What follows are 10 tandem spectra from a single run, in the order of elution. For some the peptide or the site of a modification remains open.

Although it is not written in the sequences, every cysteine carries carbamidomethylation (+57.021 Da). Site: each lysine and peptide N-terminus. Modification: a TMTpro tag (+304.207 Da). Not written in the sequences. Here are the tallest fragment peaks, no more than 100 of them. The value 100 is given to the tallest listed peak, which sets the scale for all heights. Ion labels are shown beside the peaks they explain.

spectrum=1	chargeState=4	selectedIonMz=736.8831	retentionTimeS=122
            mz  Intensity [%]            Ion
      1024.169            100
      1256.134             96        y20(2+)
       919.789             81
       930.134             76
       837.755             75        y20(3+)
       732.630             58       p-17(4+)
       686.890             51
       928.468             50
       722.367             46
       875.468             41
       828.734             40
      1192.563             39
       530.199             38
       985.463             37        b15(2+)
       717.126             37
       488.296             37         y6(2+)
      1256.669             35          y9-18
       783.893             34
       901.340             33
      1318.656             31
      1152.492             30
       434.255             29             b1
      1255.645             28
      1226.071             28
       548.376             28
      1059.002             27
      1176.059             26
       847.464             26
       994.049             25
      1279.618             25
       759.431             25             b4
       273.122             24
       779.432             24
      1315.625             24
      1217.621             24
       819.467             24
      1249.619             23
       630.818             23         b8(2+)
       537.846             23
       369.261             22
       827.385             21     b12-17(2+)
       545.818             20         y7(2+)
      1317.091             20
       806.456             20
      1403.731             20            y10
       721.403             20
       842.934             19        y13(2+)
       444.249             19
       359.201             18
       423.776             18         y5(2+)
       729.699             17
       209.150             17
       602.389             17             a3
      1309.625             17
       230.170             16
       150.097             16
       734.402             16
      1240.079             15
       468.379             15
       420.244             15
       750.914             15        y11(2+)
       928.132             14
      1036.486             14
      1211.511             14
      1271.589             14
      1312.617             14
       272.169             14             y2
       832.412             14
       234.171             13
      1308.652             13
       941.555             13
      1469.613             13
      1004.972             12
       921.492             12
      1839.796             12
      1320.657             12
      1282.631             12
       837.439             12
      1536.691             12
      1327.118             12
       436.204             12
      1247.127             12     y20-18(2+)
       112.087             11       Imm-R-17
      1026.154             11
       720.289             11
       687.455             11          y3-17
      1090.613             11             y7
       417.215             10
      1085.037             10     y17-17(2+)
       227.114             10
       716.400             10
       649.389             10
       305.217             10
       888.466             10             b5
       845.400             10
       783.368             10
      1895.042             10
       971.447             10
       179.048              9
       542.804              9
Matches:
1) EPVEETDRPSPEPSN(+0.98)EAAKPR	99%
Bond coverage: 10 of 20
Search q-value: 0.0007

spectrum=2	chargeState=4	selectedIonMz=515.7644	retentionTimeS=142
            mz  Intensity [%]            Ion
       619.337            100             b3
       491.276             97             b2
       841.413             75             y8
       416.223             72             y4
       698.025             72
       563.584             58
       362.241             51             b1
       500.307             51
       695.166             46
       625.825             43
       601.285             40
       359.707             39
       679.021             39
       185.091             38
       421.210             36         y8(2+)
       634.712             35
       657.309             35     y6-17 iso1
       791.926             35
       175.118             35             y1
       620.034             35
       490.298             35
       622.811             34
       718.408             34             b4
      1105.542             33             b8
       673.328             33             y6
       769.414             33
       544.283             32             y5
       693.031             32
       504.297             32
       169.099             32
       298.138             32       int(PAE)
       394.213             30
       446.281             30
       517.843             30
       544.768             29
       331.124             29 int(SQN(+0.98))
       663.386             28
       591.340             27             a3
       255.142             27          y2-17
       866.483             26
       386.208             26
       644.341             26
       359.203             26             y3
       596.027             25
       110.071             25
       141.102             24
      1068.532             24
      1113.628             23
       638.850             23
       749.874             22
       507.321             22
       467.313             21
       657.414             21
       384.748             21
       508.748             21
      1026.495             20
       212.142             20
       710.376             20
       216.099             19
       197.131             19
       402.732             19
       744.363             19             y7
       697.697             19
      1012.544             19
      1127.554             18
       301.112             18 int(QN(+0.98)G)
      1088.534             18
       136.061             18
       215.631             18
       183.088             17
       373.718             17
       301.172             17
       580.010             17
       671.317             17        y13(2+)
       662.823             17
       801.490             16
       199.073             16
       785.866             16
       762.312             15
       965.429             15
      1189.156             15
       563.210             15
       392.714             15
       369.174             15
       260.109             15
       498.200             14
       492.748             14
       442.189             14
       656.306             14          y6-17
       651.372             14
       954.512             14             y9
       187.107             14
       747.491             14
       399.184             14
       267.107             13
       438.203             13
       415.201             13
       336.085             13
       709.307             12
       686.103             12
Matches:
1) GEQVSQN(+0.98)GLPAEQGSPR as its M+1 isotope	85%
Bond coverage: 12 of 16

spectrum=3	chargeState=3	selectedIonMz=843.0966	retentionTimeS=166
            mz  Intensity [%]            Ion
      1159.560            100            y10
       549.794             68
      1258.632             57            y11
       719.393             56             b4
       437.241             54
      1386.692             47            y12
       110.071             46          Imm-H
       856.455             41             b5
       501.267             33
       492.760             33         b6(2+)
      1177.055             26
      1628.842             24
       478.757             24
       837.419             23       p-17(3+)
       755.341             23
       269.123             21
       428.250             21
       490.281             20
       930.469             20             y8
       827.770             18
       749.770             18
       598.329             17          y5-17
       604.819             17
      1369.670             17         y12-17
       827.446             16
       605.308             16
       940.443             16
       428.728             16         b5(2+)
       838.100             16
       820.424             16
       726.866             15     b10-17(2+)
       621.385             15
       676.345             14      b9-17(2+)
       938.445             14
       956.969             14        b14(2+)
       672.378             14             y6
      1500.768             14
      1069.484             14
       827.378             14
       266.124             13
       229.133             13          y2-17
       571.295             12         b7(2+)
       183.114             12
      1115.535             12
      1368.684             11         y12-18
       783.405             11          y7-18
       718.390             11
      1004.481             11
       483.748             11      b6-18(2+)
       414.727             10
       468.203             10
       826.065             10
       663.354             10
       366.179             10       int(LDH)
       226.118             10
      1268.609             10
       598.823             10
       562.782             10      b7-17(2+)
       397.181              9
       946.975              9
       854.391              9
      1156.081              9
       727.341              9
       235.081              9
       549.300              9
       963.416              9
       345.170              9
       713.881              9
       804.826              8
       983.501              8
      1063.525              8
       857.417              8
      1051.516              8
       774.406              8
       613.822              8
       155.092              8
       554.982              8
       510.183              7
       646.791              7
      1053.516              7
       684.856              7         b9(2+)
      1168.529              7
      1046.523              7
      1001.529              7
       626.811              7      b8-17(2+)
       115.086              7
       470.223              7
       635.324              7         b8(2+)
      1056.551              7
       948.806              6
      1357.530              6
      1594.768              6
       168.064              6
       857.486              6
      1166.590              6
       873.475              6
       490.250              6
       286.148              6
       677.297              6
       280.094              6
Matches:
1) ADLDHQR(+0.98)QVTQEEGQQLAR	90%
Bond coverage: 9 of 18
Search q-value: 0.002

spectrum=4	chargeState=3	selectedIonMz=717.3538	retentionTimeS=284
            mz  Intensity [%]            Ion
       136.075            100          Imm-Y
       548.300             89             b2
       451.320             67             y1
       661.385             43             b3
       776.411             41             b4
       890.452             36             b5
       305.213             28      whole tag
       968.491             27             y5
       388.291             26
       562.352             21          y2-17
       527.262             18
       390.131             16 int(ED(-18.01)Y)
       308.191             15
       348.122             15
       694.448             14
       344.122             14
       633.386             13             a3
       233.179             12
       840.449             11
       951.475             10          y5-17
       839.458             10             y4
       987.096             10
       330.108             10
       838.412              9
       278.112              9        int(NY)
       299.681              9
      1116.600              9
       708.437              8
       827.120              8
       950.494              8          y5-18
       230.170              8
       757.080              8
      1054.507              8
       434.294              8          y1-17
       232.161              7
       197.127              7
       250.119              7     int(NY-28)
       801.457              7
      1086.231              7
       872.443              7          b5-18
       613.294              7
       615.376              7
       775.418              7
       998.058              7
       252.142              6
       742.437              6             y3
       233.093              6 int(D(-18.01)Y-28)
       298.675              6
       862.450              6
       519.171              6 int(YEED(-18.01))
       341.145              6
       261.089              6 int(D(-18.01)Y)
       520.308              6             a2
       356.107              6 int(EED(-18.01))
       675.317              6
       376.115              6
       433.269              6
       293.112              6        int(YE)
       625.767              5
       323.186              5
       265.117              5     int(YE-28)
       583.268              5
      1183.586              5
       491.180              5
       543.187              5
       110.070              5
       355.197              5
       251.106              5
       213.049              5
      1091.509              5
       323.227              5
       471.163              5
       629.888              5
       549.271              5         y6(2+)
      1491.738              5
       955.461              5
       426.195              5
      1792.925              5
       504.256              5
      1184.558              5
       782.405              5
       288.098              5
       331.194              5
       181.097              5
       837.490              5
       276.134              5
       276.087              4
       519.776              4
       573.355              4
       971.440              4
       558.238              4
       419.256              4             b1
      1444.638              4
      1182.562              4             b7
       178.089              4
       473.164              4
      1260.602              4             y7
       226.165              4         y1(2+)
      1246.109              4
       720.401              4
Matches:
1) NEIDNYEED(-18.01)YQK	75%
2) NEIDNYEE(-18.01)DYQK	15%
The doubt is over which residue is modified.

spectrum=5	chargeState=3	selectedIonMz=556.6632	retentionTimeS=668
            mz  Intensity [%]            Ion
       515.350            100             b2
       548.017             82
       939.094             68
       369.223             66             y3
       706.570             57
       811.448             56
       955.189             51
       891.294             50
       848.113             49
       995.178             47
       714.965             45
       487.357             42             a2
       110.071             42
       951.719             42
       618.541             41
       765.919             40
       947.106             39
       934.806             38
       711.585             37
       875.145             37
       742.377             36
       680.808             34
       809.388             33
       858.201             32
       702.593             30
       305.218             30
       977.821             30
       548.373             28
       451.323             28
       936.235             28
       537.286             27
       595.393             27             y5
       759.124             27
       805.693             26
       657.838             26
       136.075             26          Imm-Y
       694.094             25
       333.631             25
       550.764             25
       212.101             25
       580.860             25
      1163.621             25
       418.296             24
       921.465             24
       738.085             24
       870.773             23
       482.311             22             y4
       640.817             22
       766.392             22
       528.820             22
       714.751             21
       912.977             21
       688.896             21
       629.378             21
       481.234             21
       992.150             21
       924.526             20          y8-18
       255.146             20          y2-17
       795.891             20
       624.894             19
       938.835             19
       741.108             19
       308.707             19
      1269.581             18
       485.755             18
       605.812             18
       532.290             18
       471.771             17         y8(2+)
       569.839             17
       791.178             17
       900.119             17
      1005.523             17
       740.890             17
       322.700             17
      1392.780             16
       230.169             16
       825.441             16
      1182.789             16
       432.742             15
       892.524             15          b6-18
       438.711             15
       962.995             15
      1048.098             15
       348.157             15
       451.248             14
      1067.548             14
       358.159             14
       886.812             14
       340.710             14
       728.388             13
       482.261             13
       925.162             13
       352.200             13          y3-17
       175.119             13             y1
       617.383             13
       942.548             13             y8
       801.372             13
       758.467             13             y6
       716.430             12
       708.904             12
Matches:
1) PLPNPSYLLPPR	99%
Bond coverage: 7 of 11
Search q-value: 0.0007
Termini: one end was not made by the enzyme

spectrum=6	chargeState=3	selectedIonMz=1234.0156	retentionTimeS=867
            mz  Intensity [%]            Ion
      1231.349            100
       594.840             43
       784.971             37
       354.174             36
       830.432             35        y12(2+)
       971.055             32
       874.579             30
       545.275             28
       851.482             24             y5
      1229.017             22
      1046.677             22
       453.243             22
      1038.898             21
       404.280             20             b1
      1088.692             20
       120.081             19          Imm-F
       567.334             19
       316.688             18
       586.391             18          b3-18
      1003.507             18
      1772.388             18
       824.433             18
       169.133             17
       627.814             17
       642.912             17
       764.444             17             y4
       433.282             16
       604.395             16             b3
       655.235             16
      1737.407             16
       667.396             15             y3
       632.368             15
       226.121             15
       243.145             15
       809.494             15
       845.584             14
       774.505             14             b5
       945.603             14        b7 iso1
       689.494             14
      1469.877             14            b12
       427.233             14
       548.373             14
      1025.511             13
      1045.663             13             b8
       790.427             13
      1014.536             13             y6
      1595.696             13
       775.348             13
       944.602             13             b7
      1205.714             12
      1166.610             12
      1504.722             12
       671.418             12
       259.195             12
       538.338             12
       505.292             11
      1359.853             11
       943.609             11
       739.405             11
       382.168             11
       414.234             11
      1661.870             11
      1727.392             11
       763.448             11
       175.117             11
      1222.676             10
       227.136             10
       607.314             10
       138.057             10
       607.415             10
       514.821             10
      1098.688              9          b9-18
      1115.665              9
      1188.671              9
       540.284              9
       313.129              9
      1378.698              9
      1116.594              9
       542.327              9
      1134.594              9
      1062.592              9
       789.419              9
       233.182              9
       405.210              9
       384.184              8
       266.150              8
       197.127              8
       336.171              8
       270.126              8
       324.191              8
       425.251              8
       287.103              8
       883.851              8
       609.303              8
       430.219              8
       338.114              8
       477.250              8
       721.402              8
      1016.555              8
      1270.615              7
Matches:
1) VTVLGVATAPQQVLSNGVPVSNFTYSPDTK as its M+2 isotope	80%
2) VTVLGVATAPQQVLSN(+0.98)GVPVSNFTYSPDTK as its M+1 isotope	10%
A deamidated peptide is hard to tell from a heavier isotope of the unmodified one.

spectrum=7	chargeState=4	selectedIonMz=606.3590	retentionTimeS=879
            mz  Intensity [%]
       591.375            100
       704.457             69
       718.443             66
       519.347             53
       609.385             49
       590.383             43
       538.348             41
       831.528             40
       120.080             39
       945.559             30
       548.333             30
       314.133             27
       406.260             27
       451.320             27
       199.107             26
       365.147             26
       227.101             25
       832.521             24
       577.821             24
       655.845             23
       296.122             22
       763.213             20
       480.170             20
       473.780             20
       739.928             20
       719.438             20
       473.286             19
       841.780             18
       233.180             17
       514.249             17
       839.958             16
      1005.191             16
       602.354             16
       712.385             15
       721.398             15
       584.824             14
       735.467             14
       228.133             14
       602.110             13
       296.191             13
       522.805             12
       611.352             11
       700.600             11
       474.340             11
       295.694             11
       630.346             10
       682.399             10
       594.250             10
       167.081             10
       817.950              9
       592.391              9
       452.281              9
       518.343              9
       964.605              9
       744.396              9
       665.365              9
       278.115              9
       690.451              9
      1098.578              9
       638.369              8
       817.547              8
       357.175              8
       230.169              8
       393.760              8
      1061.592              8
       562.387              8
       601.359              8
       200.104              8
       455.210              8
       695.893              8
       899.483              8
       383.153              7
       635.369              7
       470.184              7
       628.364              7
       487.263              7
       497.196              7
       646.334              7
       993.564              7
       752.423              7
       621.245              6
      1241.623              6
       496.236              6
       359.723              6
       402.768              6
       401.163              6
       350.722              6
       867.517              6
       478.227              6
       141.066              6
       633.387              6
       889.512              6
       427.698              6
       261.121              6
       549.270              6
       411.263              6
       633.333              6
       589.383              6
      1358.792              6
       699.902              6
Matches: no reliable match

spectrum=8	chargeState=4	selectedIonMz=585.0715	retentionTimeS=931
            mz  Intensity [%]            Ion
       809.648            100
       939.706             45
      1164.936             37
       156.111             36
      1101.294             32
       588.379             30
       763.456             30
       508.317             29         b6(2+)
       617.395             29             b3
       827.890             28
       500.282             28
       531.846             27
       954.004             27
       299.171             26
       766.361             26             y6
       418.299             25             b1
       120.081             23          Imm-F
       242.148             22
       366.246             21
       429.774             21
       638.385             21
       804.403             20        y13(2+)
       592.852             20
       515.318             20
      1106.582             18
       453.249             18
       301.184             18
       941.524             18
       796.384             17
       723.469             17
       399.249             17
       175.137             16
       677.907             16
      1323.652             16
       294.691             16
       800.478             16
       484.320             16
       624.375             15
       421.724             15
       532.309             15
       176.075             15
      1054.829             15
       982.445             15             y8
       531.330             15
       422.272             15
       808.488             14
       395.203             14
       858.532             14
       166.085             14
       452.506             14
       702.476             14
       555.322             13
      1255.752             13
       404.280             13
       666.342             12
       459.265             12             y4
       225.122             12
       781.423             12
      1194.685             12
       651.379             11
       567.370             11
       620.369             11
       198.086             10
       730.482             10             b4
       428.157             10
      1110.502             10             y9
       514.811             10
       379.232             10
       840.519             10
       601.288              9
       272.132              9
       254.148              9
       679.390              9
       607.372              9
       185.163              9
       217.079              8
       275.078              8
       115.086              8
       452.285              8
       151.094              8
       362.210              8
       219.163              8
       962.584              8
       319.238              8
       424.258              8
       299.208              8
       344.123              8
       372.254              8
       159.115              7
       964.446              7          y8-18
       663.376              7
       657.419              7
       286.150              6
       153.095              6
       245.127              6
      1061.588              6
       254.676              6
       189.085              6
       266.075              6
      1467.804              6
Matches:
1) LQALQ(+0.98)RVLQSEFCNAVR	60%

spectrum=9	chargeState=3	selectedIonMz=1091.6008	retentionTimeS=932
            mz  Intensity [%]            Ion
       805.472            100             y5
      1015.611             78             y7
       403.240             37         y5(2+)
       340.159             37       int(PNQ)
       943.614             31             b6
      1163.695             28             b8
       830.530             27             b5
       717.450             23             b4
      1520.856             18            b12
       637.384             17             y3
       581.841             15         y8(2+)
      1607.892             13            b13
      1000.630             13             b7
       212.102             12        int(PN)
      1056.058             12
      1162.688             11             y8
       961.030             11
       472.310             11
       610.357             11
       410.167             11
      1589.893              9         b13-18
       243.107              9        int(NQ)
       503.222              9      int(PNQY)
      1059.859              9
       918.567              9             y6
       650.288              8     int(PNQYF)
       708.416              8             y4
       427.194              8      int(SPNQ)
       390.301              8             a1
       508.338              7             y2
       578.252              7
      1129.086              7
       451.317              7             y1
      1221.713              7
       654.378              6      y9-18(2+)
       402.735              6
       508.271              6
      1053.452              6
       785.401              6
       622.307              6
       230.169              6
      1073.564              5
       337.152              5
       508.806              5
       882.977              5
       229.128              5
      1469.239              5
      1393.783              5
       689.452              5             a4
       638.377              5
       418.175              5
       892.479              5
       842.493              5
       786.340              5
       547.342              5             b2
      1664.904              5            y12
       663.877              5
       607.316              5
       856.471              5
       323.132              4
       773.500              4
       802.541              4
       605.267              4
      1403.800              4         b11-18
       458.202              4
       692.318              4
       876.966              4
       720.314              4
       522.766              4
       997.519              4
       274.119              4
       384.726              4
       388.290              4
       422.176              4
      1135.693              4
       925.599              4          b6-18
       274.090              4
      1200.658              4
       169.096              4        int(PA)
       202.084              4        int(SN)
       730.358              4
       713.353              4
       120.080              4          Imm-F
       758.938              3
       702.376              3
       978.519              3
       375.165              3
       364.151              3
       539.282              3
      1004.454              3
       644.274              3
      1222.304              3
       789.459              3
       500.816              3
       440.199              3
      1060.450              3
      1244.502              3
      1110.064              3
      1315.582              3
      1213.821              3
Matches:
1) LEGLLLGYGSNVSPNQYFPLPAEGK as its M+1 isotope	99%
Bond coverage: 16 of 24
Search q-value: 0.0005

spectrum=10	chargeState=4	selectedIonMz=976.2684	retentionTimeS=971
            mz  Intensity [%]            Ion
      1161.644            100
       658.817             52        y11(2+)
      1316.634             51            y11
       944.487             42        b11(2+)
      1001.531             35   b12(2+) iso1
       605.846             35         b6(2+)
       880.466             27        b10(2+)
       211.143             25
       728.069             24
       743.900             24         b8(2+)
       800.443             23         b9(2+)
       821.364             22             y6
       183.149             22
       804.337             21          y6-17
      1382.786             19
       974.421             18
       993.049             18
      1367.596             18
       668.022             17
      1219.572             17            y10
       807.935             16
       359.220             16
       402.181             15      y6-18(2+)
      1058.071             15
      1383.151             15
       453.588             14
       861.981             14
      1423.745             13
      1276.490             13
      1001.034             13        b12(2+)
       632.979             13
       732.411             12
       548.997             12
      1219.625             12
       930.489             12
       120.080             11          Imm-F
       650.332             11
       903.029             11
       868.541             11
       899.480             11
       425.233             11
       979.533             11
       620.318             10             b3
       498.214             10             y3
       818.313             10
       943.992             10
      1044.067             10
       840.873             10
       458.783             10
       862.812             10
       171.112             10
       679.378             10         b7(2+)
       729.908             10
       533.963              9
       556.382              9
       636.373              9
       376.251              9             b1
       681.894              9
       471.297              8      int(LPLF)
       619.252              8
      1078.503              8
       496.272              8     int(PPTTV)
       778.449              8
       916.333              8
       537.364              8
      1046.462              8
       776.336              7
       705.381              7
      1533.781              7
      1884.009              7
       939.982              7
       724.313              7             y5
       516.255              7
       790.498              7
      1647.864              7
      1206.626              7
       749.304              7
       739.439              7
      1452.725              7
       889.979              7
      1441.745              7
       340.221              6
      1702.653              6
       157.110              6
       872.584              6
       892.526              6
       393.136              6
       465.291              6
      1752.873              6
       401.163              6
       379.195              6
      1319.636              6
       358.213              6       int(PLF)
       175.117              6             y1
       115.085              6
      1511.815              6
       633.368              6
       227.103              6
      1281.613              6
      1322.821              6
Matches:
1) AEDASKFELCQLLPLFLPPTTVPPECYR as its M+2 isotope	99%
Bond coverage: 15 of 27
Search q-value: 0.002

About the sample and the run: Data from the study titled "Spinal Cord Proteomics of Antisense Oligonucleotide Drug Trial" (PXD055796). Material from Homo sapiens was analysed. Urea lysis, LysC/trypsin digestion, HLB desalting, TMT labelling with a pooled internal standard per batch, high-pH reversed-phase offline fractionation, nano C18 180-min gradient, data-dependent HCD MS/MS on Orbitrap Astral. Experimental condition: run type: fraction series; material: spinal cord tissue; extract: high-pH reversed-phase peptide fraction; fraction: 28. Digest: trypsin. Spectra were acquired by HCD fragmentation; the instrument was Orbitrap Astral.